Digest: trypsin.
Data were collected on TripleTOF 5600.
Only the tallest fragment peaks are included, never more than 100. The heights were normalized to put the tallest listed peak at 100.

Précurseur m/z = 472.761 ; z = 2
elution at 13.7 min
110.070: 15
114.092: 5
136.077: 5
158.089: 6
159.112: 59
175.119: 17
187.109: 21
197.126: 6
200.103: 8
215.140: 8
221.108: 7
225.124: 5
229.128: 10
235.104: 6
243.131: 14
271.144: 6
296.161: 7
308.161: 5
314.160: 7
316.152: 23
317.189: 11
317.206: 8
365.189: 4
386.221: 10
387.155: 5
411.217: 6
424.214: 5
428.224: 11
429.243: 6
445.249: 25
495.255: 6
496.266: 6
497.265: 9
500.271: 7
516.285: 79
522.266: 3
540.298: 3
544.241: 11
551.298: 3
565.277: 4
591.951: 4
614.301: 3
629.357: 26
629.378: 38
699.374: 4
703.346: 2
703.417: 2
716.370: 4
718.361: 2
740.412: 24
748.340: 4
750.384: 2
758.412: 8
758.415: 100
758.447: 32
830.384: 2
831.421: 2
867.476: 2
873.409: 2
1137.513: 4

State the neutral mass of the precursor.
The neutral mass is 943.507 Da, from (m/z − 1.00728) × 2.

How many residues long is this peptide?
The peptide has 9 residues.

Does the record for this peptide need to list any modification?
No, none.

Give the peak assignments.
y1 +R = 175.119, y3 +AA = 317.189, y4 +Q = 445.249, y5 +A = 516.285, y6 +L = 629.378, y7 +E = 758.415, b2 +SV = 187.109, b3 +E = 316.152, b4 +L = 429.243, b5 +A = 500.271, b7 +QA = 699.374, y1-NH3 = 158.089, y2-NH3 = 229.128, y4-NH3 = 428.224, y7-H2O = 740.412, b4-H2O = 411.217, a2 = 159.112, internal AQ = 200.103, internal EL-CO = 215.140, internal EL-H2O = 225.124, internal EL = 243.131, internal AQA = 271.144

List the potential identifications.
SVELAQAAR (0.99)

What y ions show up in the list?
y1, y3, y4, y5, y6 and y7.

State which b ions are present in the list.
b2, b3, b4, b5 and b7.

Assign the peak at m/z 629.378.
The ion y6 gives the peak at m/z 629.378; it corresponds to the last 6 residues (LAQAAR), charge 1+.